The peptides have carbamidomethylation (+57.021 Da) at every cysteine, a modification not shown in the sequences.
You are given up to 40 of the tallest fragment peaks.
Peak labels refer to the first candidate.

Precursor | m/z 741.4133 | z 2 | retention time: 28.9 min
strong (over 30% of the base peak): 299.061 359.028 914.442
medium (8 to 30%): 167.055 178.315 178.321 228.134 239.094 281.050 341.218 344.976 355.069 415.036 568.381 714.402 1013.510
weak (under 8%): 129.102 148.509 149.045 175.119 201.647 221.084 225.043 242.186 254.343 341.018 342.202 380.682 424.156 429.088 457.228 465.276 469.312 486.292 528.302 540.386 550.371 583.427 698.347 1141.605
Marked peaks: 175.119 [y1] | 228.134 [b2] | 341.218 [b3] | 469.312 [b4] | 540.386 [a5] | 550.371 [b5-H2O] | 568.381 [b5] | 914.442 [y9] | 1013.510 [y10] | 1141.605 [y11]
Best hit: INLKVPAGSQNGQR
Confidence in the match: 90%
Close rivals: none found
Modifications: none; Monoisotopic mass: 1480.8110 Da; Matched intensity: 40%; Bond coverage: 5 of 13; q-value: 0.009; Neutral mass: 1480.812 Da; Residues whose order the peaks leave open: I1-N2, P6-Q13

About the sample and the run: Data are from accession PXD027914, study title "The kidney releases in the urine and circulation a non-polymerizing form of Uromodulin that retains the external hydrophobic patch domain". Digestion of the proteins employed trypsin. Note that fragmentation was by HCD.